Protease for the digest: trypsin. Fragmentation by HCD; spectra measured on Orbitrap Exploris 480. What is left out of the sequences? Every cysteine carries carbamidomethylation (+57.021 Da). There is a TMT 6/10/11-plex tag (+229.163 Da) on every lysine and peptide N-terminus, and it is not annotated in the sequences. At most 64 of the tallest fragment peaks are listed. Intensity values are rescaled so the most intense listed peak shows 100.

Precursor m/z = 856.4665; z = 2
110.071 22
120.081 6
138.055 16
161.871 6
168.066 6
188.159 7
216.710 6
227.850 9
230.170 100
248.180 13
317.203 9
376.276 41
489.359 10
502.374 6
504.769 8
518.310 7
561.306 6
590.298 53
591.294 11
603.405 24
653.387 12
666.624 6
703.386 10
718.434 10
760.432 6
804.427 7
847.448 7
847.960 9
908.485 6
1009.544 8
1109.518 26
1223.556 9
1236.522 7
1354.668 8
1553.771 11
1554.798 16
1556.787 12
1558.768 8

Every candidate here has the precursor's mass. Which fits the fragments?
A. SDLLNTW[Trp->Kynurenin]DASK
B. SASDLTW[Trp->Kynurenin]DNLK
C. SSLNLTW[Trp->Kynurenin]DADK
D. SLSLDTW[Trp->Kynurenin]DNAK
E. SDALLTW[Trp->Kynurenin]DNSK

Which one? B, SASDLTW[Trp->Kynurenin]DNLK. Matched b and y fragment ions: 2 for A, 11 for B, 2 for C, 2 for D and 2 for E.

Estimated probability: 0.90
Peak annotations:
whole tag: 230.170
b1: 317.203
y1: 376.276
y2: 489.359
b4: 590.298
y3: 603.405
b5: 703.386
y4: 718.434
b6: 804.427
precursor-18^2: 847.448
precursor-17^2: 847.960
y6: 1009.544
b8: 1109.518
b9: 1223.556